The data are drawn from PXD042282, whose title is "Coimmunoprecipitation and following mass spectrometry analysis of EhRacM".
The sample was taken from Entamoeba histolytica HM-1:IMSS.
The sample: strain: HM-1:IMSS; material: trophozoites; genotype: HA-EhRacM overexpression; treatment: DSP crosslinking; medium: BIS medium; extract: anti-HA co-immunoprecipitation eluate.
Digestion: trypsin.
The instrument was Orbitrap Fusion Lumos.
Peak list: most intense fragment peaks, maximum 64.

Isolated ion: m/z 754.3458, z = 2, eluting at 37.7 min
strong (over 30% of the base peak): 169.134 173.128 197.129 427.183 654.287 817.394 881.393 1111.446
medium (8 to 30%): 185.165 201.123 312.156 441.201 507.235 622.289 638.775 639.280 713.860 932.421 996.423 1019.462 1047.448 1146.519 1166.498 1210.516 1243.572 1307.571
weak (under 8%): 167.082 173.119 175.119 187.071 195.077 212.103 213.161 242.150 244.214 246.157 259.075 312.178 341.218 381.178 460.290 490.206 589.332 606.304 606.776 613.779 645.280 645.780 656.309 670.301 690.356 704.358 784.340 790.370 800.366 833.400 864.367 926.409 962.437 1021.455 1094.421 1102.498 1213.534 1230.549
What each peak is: 175.119 -> y1, 246.157 -> y2, 507.235 -> y4, 670.301 -> y5, 784.340 -> y6, 881.393 -> y7, 441.201 -> y7(2+), 996.423 -> y8, 1111.446 -> y9, 1210.516 -> y10, 1307.571 -> y11, 654.287 -> y11(2+), 201.123 -> b2, 490.206 -> y4-17, 606.304 -> y5-64, 817.394 -> y7-64, 864.367 -> y7-17, 932.421 -> y8-64, 1047.448 -> y9-64, 1094.421 -> y9-17, 1146.519 -> y10-64, 1243.572 -> y11-64, 622.289 -> y11-64(2+), 645.280 -> y11-18(2+), 645.780 -> y11-17(2+), 173.128 -> a2, 169.134 -> VP-28 internal, 197.129 -> VP internal, 212.103 -> PN internal, 312.156 -> PVD internal, 427.183 -> PVDD internal
Match: TVPVDDPNYNM(ox)AR, probability 99%
Modified residues: oxidation on M11; Backbone bonds with an ion: 10 of 12; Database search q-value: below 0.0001; Protein match: Phosphoribulokinase /uridine kinase family protein (EHI_004610, C4LYS1); Location: 534-546; Measured neutral mass: 1506.677 Da; Order taken from the database: T1-V2, N10-M11
Likely interfering peptide: VIQM(ox)GEEDETLAR (2+), giving 213.161 -> b2, 341.218 -> b3, 460.290 -> y4, 589.332 -> y5, 704.358 -> y6, 833.400 -> y7, 962.437 -> y8, 1019.462 -> y9, 1166.498 -> y10